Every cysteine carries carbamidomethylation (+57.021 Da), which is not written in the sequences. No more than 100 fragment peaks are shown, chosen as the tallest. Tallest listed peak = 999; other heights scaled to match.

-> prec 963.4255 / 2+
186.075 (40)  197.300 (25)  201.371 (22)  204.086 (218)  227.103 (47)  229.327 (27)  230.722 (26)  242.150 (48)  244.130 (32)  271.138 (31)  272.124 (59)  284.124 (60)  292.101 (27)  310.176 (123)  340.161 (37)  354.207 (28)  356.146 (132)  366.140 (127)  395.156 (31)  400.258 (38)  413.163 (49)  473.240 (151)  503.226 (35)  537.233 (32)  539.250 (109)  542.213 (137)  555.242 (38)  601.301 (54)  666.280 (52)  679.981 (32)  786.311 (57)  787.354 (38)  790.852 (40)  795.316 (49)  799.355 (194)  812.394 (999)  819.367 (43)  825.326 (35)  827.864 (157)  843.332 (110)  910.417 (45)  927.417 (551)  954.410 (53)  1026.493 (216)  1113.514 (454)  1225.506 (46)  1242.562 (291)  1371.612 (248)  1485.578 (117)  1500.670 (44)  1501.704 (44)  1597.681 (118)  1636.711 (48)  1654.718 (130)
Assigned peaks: {"310.176": "y2", "473.240": "y3", "601.301": "y4", "812.394": "y6", "927.417": "y7", "1026.493": "y8", "1113.514": "y9", "1242.562": "y10", "1371.612": "y11", "1500.670": "y12", "1597.681": "y13", "799.355": "y13(2+)", "1654.718": "y14", "827.864": "y14(2+)", "272.124": "b3", "555.242": "b6", "790.852": "y13-NH3(2+)", "1636.711": "y14-H2O", "537.233": "b6-H2O", "666.280": "b7-H2O", "795.316": "b8-H2O", "244.130": "a3", "954.410": "precursor-H2O(2+)", "227.103": "int. PE", "284.124": "int. GPE", "340.161": "int. PNQ", "356.146": "int. PEE", "503.226": "int. PNQY"}
Candidate peptides:
  N[Deamidated]GVGPEEESVDPNQYYK [0.99]
Modifications: deamidation on N1
Formula: C83H120N20O33
Theoretical neutral mass: 1924.8327 Da
Mass error: +2.0 ppm
Explained intensity: 74%
Protein match: Lysine--tRNA ligase (KARS1, Q15046)
Residues: 62-78
Organism: Homo sapiens
Order not shown by the fragments: N1-V3, P12-N13, Y16-K17

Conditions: Material from Homo sapiens was analysed. The sample: material: exosomes (extracellular vesicles) from AML blasts; clinical group: acute myeloid leukemia; method: LC-MS/MS, Q Exactive. Fragmentation by HCD.